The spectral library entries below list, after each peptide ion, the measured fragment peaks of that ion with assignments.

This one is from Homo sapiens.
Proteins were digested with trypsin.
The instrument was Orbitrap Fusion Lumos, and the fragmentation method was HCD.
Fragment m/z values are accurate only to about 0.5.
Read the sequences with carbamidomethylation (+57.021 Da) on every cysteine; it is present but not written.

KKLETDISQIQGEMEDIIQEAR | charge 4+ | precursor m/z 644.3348
175.14 (8) = y1
201.18 (6)
216.12 (6)
242.10 (8)
243.26 (7)
246.17 (25) = y2
308.81 (13) = y5^2
375.19 (25) = y3
376.10 (12)
485.28 (8) = y4-H2O
486.25 (13) = y4-NH3
503.27 (100) = y4
504.26 (25) = y4 13C
522.42 (7) = b9^2
616.36 (71) = y5
617.38 (22) = y5 13C
672.02 (6)
690.31 (6)
715.46 (6) = b6
729.39 (10) = y6
736.07 (22) = b13^2
801.69 (10) = b14^2
802.55 (6)
828.50 (8) = b7
844.44 (19) = y7
845.41 (7) = y7 13C
866.17 (10) = b15^2
914.76 (12) = b16-H2O^2 or b16-NH3^2
915.57 (11)
923.67 (75) = b16^2
924.58 (25)
966.19 (6)
971.38 (8)
973.49 (11) = y8
980.24 (22) = b17^2
981.12 (10)
1043.61 (9) = b9
1156.63 (12) = b10
1157.66 (7) = b10 13C
1284.71 (6) = b11
Assignment confidence: 99%